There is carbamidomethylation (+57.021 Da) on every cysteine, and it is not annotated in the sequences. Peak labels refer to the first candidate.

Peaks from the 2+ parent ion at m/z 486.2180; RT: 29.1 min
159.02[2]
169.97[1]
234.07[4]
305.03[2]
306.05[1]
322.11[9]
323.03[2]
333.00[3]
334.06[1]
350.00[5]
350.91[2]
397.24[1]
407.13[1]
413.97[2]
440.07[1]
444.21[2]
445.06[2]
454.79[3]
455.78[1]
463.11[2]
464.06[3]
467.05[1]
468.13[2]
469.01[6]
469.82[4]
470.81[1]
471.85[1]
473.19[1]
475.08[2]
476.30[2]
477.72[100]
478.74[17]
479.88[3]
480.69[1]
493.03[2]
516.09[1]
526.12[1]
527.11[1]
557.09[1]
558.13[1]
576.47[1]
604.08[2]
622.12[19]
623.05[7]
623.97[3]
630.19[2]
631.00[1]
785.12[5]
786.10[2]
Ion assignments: y(2)+ at 234.07, y(3)+ at 333.00, y(4)+ at 493.03, y(5)+ at 622.12, y(6)+ at 785.12, b(2)+ at 350.00, a(2)+ at 322.11, y(5)+ iso1 at 623.05, y(6)+ iso1 at 786.10
Candidate: WYECVSK 0.99
Molecular formula: C44H62N10O13S
Monoisotopic mass: 970.4219 Da
Share of listed intensity explained: 23%
Cleavages seen: 5 of 6
Neutral mass: 970.421 Da

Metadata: The sample was digested using trypsin. Fragmented using CID. Fragments were measured at unit resolution, so match them within 0.5 m/z.